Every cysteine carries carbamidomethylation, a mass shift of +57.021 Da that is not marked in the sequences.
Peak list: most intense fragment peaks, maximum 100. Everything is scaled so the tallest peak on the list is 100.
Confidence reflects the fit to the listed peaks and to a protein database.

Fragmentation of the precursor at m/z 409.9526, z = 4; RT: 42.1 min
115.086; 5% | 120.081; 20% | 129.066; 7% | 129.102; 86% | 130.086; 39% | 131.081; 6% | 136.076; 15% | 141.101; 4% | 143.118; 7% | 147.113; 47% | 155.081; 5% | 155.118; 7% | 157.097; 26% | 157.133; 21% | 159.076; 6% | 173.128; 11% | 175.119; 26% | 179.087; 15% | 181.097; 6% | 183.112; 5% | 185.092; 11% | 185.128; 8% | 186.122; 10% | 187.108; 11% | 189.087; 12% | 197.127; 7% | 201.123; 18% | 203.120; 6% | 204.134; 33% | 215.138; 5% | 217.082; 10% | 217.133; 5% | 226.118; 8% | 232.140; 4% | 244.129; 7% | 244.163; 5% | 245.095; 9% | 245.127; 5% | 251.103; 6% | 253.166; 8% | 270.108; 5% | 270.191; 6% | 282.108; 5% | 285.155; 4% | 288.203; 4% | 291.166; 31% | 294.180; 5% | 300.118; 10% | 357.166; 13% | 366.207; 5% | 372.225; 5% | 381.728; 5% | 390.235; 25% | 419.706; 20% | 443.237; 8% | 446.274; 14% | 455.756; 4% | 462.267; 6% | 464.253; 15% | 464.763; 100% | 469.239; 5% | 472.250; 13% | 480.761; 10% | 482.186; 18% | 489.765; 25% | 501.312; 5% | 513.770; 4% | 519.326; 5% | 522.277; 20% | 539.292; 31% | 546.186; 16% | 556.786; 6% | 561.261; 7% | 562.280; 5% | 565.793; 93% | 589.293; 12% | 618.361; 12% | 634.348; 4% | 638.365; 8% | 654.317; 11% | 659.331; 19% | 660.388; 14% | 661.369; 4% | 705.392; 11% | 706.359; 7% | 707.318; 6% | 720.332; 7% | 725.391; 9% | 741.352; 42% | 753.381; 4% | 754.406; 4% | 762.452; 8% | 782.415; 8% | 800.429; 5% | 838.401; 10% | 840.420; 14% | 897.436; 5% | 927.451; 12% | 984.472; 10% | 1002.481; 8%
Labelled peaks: 147.113 y1 +K, 294.180 y2 +F, 519.326 y4 +KP, 762.452 y6 +DK, 381.728 y6(2+), 489.765 y8(2+) +SE, 245.095 b2 +M[Oxidation]P, 546.186 b5 +EDG, 129.102 y1-H2O, 130.086 y1-NH3, 480.761 y8-H2O(2+), 181.097 b2-CH4SO, 482.186 b5-CH4SO, 120.081 imm(F)
Call: M[Oxidation]PEDGLSEDKKPFK
Probability: 90%
Modifications: oxidation on M1
Molecular formula: C71H113N17O25S
Monoisotopic mass: 1635.7814 Da
Share of listed intensity explained: 22%
Protein: Caldesmon 1 (Cald1, E9QA15)
Species: Mus musculus
Residues the ladder does not order: M1-P2, E3-G5, S7-E8, D9-K10, K11-P12

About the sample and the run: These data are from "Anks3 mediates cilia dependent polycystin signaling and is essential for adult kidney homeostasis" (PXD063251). The sample is from Mus musculus. Experimental condition: strain: Pkd1 flox/flox; Pax8rtTA; TetOCre; material: primary kidney cell culture; extract: anti-Anks3 immunoprecipitate, 75 kDa gel band. enzyme=trypsin. Instrument = Q Exactive Plus.